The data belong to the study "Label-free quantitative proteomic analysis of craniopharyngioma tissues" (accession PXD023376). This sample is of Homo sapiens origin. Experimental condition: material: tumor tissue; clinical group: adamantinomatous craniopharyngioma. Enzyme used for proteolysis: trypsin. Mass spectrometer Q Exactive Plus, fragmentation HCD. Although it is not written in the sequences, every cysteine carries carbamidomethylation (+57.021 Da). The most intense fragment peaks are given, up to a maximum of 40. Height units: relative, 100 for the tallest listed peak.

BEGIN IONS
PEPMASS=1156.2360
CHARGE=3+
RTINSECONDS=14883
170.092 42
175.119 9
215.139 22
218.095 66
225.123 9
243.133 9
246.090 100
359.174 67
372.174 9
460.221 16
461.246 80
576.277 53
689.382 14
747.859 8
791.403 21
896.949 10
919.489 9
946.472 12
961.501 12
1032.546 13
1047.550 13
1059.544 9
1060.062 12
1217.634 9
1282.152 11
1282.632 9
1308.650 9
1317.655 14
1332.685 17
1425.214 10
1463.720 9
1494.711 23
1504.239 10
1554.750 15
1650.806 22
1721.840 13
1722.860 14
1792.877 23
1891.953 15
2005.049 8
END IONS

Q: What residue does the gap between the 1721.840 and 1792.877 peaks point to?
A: The gap comes to 71.037. The residue that fits is alanine (A), residue mass 71.037.

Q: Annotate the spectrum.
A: y1 175.119; y4 461.246; y5 576.277; y7 791.403; y9 961.501; y10 1032.546; y12 1308.650; y14 1494.711; y14++ 747.859; y16 1650.806; y17 1721.840; y18 1792.877; y18++ 896.949; y19 1891.953; y19++ 946.472; y20 2005.049; y21++ 1059.544; y25++ 1282.152; y26++ 1317.655; y28++ 1425.214; y30++ 1504.239; y31++ 1554.750; b2 246.090; b3 359.174; b4 460.221; a2 218.095; int(IT) 215.139

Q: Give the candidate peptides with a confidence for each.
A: NMITGTSQADCAVLIVAAGVGEFEAGISKN[Deamidated]GQTR
Probability correct: 98%

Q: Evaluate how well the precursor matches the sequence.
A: The expected m/z is 1156.2362, making the error -0.2 ppm.

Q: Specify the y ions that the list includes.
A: y1, y4, y5, y7, y9, y10, y12, y14, y16, y17, y18, y19, y20, y21, y25, y26, y28, y30 and y31.